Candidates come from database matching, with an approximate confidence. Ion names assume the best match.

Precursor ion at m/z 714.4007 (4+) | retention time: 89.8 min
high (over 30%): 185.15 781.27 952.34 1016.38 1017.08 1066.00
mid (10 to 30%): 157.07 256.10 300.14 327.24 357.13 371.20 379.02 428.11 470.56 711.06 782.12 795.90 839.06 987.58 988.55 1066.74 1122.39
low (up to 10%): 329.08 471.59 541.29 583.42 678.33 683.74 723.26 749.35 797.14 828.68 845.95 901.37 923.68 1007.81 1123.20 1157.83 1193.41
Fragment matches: [(157.07, "a2"), (185.15, "b2"), (300.14, "b3"), (371.20, "b4"), (541.29, "b6"), (711.06, "y21+++"), (781.27, "y14++"), (795.90, "y24+++"), (923.68, "y17++"), (952.34, "y18++"), (987.58, "y19++"), (1016.38, "y20++"), (1066.00, "y21++"), (1066.74, "b13"), (1122.39, "y22++"), (1157.83, "y23++"), (1193.41, "y24++")]
Interpretation: LADAVAALVGAGGLDPDRLHQEAVLIAAK (firm, 99%)
Modified residues: none | Elemental formula: C126H212N36O39 | Monoisotopic mass: 2853.5712 Da | Cleavages seen: 13 of 28 | Neutral mass: 2853.574 Da | Order taken from the database: L1-A2, L14-D15, P16-K29

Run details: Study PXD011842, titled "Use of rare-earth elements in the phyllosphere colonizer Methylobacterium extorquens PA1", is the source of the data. The sample was sourced from Methylorubrum extorquens PA1. Recorded for this sample: strain: PA1; material: bacterial cells. Proteins were proteolysed with trypsin. Run on Orbitrap Fusion, fragmented with HCD. Fragment masses are of low resolution, good to about 0.5 m/z.